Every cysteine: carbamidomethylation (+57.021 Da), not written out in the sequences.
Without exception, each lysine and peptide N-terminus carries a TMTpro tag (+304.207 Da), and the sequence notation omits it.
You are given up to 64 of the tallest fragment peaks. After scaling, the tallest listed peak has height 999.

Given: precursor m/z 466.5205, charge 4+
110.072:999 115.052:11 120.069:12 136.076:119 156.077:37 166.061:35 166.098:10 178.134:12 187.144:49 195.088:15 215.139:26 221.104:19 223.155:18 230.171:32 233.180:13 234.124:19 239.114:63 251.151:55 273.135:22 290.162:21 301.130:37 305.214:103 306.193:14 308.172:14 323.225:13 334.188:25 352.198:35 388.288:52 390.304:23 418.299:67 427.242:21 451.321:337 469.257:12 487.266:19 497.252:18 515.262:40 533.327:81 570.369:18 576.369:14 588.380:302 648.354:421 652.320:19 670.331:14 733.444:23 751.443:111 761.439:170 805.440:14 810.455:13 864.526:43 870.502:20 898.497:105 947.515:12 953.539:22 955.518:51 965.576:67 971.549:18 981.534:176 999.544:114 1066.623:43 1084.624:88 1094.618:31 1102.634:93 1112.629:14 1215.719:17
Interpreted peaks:
| m/z | ion |
|---|---|
| 110.072 | imm H |
| 136.076 | imm Y |
| 187.144 | internal TL-CO |
| 215.139 | internal TL |
| 221.104 | internal HT-H2O |
| 239.114 | internal HT |
| 251.151 | y3+++ |
| 273.135 | internal YH-CO |
| 301.130 | internal YH |
| 305.214 | cleaved tag |
| 334.188 | internal LHT-H2O |
| 352.198 | internal LHT |
| 390.304 | a1+ |
| 418.299 | b1+ |
| 451.321 | y1+ |
| 515.262 | internal HTLY |
| 533.327 | b2+ |
| 570.369 | y2-H2O+ |
| 588.380 | y2+ |
| 648.354 | b3+ |
| 733.444 | a4+ |
| 751.443 | y3+ |
| 761.439 | b4+ |
| 864.526 | y4+ |
| 870.502 | a5+ |
| 898.497 | b5+ |
| 965.576 | y5+ |
| 971.549 | a6+ |
| 981.534 | b6-H2O+ |
| 999.544 | b6+ |
| 1084.624 | y6-H2O+ |
| 1094.618 | b7-H2O+ |
| 1102.634 | y6+ |
| 1112.629 | b7+ |
| 1215.719 | y7+ |
Proposed peptide: LDDLHTLYHK
ID confidence: firm
Modifications: only the fixed ones
Share of listed intensity explained: 87%
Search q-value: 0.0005
Protein's organism: Homo sapiens
Measured neutral mass: 1862.053 Da

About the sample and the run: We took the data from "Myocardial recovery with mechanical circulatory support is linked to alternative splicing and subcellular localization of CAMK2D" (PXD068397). Origin (species): Homo sapiens. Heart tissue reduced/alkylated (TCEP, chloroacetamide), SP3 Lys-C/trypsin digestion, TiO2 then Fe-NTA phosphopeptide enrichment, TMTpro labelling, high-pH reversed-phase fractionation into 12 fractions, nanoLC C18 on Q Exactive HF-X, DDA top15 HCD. Protease used: trypsin. Measurements were performed with Q Exactive HF-X as the instrument. Note that fragments of known charge are reported as if singly charged.